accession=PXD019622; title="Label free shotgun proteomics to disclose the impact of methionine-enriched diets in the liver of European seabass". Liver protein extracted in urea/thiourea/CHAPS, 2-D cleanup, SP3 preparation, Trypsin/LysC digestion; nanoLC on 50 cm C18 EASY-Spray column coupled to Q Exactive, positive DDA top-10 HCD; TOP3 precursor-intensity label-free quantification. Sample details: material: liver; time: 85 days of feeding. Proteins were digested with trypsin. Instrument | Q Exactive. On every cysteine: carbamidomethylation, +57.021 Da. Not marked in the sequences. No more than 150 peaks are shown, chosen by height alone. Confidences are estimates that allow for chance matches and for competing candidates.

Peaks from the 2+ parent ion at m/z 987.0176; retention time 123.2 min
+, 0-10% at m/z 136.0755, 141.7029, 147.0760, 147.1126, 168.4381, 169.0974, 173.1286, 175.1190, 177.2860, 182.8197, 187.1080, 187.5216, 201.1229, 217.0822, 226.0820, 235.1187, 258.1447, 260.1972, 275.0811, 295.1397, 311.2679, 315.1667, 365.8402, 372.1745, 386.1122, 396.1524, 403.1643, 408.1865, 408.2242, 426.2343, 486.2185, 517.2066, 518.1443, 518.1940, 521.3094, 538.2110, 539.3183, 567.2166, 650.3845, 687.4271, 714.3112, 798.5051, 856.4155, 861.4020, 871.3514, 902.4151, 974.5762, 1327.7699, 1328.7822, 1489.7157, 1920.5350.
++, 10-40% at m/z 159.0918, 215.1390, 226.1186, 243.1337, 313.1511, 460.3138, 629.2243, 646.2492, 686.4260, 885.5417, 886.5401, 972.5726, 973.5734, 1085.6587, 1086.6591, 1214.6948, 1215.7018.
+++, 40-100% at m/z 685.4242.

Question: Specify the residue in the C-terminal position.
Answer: Lysine, i.e. K.

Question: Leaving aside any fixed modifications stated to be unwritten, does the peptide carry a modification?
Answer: Nope.

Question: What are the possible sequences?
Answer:
  LEENCLELSSIPQSILK (near certain)

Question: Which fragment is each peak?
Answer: 147.11 -> y1, 173.13 -> internal LS-CO, 201.12 -> internal LS, 215.14 -> a2, 226.12 -> internal PQ, 243.13 -> b2, 260.20 -> y2, 275.08 -> internal NC, 295.14 -> internal PQS-H2O, 313.15 -> internal PQS, 372.17 -> b3, 403.16 -> internal CLE, 426.23 -> internal SIPQ, 460.31 -> y4, 486.22 -> b4, 517.21 -> internal ENCL, 539.32 -> internal PQSIL, 629.22 -> b5-NH3, 646.25 -> b5, 685.42 -> y6, 686.43 -> y6 iso1, 687.43 -> y6 iso2, 798.51 -> y7, 871.35 -> b7-NH3, 885.54 -> y8, 886.54 -> y8 iso1, 972.57 -> y9, 973.57 -> y9 iso1, 974.58 -> y9 iso2, 1085.66 -> y10, 1086.66 -> y10 iso1, 1214.69 -> y11, 1215.70 -> y11 iso1, 1327.77 -> y12, 1328.78 -> y12 iso1

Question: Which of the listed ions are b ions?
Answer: b2, b3, b4 and b5.

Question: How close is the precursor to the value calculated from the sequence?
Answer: We calculate m/z 987.0166, so the error is +1.0 ppm.

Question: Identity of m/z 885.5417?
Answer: What appears at m/z 885.5417 is y8, namely the last 8 residues (SIPQSILK), charge 1+.